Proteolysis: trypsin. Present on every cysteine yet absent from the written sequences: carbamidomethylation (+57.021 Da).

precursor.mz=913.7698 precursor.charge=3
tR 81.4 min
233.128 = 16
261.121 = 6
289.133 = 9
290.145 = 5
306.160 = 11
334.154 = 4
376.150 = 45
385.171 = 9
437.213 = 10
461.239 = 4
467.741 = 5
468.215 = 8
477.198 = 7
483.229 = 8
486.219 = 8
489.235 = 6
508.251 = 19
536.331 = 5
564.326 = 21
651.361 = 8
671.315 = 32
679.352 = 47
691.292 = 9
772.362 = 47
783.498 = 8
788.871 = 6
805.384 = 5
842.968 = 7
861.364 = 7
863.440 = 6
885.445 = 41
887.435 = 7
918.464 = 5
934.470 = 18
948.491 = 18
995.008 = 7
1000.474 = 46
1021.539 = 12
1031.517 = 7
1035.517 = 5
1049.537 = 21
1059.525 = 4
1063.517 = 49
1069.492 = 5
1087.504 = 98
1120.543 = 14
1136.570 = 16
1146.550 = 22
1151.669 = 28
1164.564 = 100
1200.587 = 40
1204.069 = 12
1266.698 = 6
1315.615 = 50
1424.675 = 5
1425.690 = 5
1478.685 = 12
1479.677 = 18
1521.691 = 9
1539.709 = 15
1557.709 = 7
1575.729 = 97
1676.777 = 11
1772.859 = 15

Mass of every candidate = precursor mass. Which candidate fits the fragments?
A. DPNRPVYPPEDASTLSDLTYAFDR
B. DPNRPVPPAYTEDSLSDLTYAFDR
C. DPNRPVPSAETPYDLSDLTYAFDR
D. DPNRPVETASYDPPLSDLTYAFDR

C; DPNRPVPSAETPYDLSDLTYAFDR. Matched b and y ions: 12 for A, 12 for B, 22 for C and 12 for D.

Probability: 0.99
Identified fragments: 233.13 = internal PY-CO, 261.12 = internal PY, 290.15 = y2, 376.15 = internal PYD, 385.17 = internal PSAE, 437.21 = y3, 467.74 = b9(2+), 477.20 = internal TPYD, 483.23 = b4, 486.22 = internal PSAET, 489.24 = internal PYDL, 508.25 = y4, 564.33 = internal PNRPV, 651.36 = a6, 671.32 = y5, 679.35 = b6, 691.29 = internal PYDLSD, 772.36 = y6, 863.44 = b8, 885.45 = y7, 934.47 = b9, 1000.47 = y8, 1035.52 = a10, 1063.52 = b10, 1069.49 = y9-H2O, 1087.50 = y9, 1136.57 = a11, 1146.55 = b11-H2O, 1164.56 = b11, 1200.59 = y10, 1315.62 = y11, 1424.68 = b13, 1425.69 = b13 13C, 1478.69 = y12, 1479.68 = y12 13C, 1521.69 = b14-H2O, 1539.71 = b14, 1557.71 = y13-H2O, 1575.73 = y13, 1676.78 = y14